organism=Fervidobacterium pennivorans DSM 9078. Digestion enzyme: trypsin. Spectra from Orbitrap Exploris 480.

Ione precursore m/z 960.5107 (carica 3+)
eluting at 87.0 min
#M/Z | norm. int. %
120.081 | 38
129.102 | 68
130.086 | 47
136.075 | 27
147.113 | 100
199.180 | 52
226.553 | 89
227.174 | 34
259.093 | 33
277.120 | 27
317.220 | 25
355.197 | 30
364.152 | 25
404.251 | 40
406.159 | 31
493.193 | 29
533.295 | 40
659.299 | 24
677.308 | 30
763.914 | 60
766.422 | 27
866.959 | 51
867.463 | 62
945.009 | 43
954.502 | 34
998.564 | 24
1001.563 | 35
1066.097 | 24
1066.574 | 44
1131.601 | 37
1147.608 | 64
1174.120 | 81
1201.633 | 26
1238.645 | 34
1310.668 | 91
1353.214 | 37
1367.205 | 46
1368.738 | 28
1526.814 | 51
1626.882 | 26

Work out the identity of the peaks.
y1 +K at 147.113, y3 +GI at 317.220, y4 +S at 404.251, y5 +E at 533.295, y11 at 1201.633, y15++ at 866.959, y20++ at 1131.601, b10 at 1147.608, b13++ +VER at 766.422, b16++ +FPI at 945.009, b17++ +I at 1001.563, b18++ +E at 1066.097, b20++ +TD at 1174.120, b21++ +E at 1238.645, b23++ +SG at 1310.668, b24++ +I at 1367.205, y1-H2O at 129.102, y1-NH3 at 130.086, prec-H2O+++ at 954.502, II-CO internal at 199.180, II internal at 227.174, immonium F at 120.081, immonium Y at 136.075, y15++ M+1 at 867.463

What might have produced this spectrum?
1) ARYNLTTVLDVERFPIIETDESGIK (near certain)

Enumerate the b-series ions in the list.
b10, b13, b16, b17, b18, b20, b21, b23 and b24.

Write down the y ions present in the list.
y1, y3, y4, y5, y11, y15 and y20.